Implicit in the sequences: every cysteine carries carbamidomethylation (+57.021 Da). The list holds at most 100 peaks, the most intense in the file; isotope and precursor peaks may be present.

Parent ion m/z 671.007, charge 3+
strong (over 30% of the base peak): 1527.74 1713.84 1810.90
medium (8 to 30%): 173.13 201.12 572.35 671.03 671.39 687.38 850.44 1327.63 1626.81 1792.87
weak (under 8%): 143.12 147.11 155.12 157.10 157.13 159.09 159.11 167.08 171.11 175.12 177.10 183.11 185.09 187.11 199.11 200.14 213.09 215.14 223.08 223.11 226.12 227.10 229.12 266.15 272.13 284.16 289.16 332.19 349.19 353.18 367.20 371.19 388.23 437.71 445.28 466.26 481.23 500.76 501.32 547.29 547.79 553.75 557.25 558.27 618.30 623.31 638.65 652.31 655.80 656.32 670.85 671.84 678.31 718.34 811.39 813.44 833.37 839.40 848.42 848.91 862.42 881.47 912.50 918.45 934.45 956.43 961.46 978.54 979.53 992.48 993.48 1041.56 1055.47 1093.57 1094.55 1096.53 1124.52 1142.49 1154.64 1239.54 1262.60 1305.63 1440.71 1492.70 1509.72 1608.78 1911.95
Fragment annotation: 175.12 is y1, 289.16 is y2, 388.23 is y3, 501.32 is y4, 572.35 is y5, 687.38 is y6, 850.44 is y7, 978.54 is y8, 1093.57 is y9, 547.29 is y9^2+, 1327.63 is y11, 1440.71 is y12, 1527.74 is y13, 1626.81 is y14, 1713.84 is y15, 1810.90 is y16, 1911.95 is y17, 201.12 is b2, 918.45 is b9, 272.13 is y2-17, 655.80 is y11-17^2+, 1509.72 is y13-18, 848.42 is y15-18^2+, 1792.87 is y16-18, 183.11 is b2-18, 367.20 is b4-18, 466.26 is b5-18, 1492.70 is b14-18, 173.13 is a2, 157.10 is PS-28 internal, 159.11 is SV-28 internal, 167.08 is PS-18 internal, 171.11 is TP-28 internal, 185.09 is PS internal, 187.11 is SV internal, 199.11 is TP internal, 266.15 is PSV-18 internal, 284.16 is PSV internal, 371.19 is PSVS internal
Interpretation: VTPSVSIPDDKYDALVNR and a sodium ion in place of a proton (+21.982 Da), position not fixed by the fragments
Certainty: high

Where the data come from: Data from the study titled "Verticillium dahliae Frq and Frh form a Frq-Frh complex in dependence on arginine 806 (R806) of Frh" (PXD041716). Organism: Verticillium dahliae JR2. The sample: strain: JR2; material: mycelium; medium: simulated xylem medium; time: 2 days; extract: GFP pull-down eluate. Digestion enzyme: trypsin. MS/MS acquired on Q Exactive HF. The peak lists were processed by MaxQuant, which moves fragments of known charge to their 1+ m/z.